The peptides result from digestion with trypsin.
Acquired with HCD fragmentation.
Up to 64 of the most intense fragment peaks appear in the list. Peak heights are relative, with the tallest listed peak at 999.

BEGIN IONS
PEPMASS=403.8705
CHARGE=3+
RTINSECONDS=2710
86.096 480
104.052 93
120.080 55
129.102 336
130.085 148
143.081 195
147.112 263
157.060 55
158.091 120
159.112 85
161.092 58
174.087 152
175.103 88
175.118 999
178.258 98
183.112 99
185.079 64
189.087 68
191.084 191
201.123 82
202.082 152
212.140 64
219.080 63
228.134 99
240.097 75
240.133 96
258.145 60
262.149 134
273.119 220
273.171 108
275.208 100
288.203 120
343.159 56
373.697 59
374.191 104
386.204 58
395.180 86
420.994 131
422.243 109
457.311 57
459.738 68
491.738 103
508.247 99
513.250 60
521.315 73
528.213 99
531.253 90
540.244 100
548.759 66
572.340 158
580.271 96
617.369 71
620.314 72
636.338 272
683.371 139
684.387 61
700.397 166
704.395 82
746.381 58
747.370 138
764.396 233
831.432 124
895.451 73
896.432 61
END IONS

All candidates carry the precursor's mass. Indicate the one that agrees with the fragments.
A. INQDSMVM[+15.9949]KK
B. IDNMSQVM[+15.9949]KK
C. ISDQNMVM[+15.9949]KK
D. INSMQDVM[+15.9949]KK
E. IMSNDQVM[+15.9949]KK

Candidate D. Matches among the b and y ions: 7 for A, 6 for B, 6 for C, 9 for D and 6 for E.

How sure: almost certain, 99%
Marked peaks: imm L/I = 86.096 | imm M = 104.052 | y1-H2O = 129.102 | y1-NH3 = 130.085 | y1 = 147.112 | b2 = 228.134 | y2 = 275.208 | internal QDV = 343.159 | y6-H2O^2 = 373.697 | y6-NH3^2 = 374.191 | y3 = 422.243 | y4-CH4SO = 457.311 | y8-CH4SO^2 = 459.738 | y8^2 = 491.738 | y4 = 521.315 | y9-NH3^2 = 540.244 | y9^2 = 548.759 | y5-CH4SO = 572.340 | y5 = 636.338 | y6-CH4SO = 700.397 | y6-H2O = 746.381 | y6-NH3 = 747.370 | y6 = 764.396